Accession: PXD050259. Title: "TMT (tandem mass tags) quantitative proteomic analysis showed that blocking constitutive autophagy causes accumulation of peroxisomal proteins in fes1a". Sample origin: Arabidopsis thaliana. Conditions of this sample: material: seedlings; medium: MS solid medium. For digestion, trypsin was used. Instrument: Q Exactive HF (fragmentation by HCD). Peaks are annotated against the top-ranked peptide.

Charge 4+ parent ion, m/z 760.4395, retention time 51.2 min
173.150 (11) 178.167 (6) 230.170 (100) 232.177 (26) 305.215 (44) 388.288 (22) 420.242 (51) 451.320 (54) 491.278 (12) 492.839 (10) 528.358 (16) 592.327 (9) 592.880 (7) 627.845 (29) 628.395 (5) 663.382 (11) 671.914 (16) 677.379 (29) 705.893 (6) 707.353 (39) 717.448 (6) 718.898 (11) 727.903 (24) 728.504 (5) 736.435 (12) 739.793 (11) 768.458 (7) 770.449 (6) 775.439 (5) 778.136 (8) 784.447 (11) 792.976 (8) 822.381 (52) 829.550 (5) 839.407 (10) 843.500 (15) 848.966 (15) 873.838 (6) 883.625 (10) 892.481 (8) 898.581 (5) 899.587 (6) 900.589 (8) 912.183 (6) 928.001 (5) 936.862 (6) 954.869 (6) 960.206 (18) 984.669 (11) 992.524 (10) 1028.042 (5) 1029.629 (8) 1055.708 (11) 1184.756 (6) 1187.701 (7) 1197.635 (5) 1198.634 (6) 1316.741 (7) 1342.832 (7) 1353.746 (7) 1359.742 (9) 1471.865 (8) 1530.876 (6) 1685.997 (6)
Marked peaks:
451.320  y1+ +K(tmtpro)
883.625  y2+ +K(tmtpro)
984.669  y3+ +T
492.839  y3++
1055.708  y4+ +A
528.358  y4++
1184.756  y5+ +E
592.880  y5++
628.395  y6++ +A
671.914  y7++ +S
1471.865  y8+ +E
736.435  y8++
792.976  y9++ +I
1685.997  y10+ +T
843.500  y10++
739.793  y12+++ +K(tmtpro)V
778.136  y13+++ +D
873.838  y16+++ +ATD
420.242  b1+ +(tmtpro)-D
491.278  b2+ +A
592.327  b3+ +T
707.353  b4+ +D
822.381  b5+ +D
627.845  b6++ +K(tmtpro)
1353.746  b7+ +V
677.379  b7++
727.903  b8++ +T
784.447  b9++ +I
848.966  b10++ +E
892.481  b11++ +S
928.001  b12++ +A
992.524  b13++ +E
1028.042  b14++ +A
718.898  b8-H2O++
775.439  b9-H2O++
305.215  cleaved tag
Plausible peptides:
- (tmtpro)-DATDDK(tmtpro)VTIESAEATK(tmtpro)K(tmtpro): 99%
Theoretical neutral mass: 3037.7289 Da | Mass error: -0.0 ppm | Bond coverage: 16 of 16 | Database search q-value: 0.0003 | Protein: Cytosolic isocitrate dehydrogenase [NADP] (CICDH, Q9SRZ6) | Residues: 52-68 | Organism: Arabidopsis thaliana | Precursor neutral mass: 3037.729 Da